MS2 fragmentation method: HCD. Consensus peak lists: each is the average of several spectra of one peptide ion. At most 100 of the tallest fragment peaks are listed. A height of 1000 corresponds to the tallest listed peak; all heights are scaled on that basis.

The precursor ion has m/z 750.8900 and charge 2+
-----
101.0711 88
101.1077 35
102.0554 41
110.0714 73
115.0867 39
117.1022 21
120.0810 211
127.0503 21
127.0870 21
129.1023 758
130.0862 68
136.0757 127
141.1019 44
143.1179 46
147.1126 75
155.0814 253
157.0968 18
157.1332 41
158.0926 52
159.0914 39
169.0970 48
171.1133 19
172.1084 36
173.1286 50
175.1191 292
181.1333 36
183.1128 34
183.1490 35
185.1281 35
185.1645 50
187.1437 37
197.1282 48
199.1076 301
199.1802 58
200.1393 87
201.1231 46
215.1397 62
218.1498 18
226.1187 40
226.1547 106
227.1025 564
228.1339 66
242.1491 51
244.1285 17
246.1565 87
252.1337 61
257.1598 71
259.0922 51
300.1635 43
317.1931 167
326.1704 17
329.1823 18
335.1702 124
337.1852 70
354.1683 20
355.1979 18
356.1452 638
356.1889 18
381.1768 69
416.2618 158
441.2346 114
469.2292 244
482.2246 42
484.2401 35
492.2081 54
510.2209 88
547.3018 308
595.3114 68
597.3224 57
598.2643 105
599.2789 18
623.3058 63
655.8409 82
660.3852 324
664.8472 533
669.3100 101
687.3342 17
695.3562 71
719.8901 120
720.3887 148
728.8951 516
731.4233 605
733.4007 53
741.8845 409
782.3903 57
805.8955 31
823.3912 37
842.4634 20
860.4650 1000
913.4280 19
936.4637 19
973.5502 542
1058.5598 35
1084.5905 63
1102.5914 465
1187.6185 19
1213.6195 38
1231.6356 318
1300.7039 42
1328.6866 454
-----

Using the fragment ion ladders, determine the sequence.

Precursor m/z 750.8900 at 2+ works out to 1499.765 Da neutral mass.

For the y series, read from the C-terminus and start from water plus a proton (19.018):
y1 175.1191: +156.1013 = R
y2 246.1565: +71.0374 = A
y3 317.1931: +71.0366 = A
y4 416.2618: +99.0687 = V
y5 547.3018: +131.0400 = M
y6 660.3852: +113.0834 = L/I
y7 731.4233: +71.0381 = A
y8 860.4650: +129.0417 = E
y9 973.5502: +113.0852 = L/I
y10 1102.5914: +129.0412 = E
y11 1231.6356: +129.0442 = E
y12 1328.6866: +97.0510 = P
The gap from the last y ion to the whole peptide (MH+) is 172.09, which corresponds to a gap, perhaps A + T

From these steps alone: {172.09}PEELEALMVAAR. Read L as L or I.

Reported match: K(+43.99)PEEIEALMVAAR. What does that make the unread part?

- K(+43.99): calculated 172.085, observed 172.09
Whole peptide: calculated 1499.765 Da, measured 1499.765.

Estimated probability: 99%
Fragment matches: 102.0554 = immonium E, 143.1179 = int. VA-CO, 157.1332 = int. AL-CO, 158.0926 = y1-NH3, 171.1133 = int. VA, 175.1191 = y1, 185.1281 = int. AL, 199.1076 = int. PE-CO, 227.1025 = int. PE, 242.1491 = a2, 246.1565 = y2, 252.1337 = b2-H2O, 259.0922 = int. EE, 300.1635 = y3-NH3, 317.1931 = y3, 356.1452 = int. PEE, 381.1768 = b3-H2O, 416.2618 = y4, 469.2292 = b8-NH3 2+, 510.2209 = b4-H2O, 547.3018 = y5, 598.2643 = int. PEEIE, 623.3058 = b5-H2O, 655.8409 = y12-H2O 2+, 660.3852 = y6, 664.8472 = y12 2+, 669.3100 = int. PEEIEA, 731.4233 = y7, 741.8845 = precursor-H2O 2+, 860.4650 = y8, 936.4637 = b8-H2O, 973.5502 = y9, 1084.5905 = y10-H2O, 1102.5914 = y10, 1213.6195 = y11-H2O, 1231.6356 = y11, 1328.6866 = y12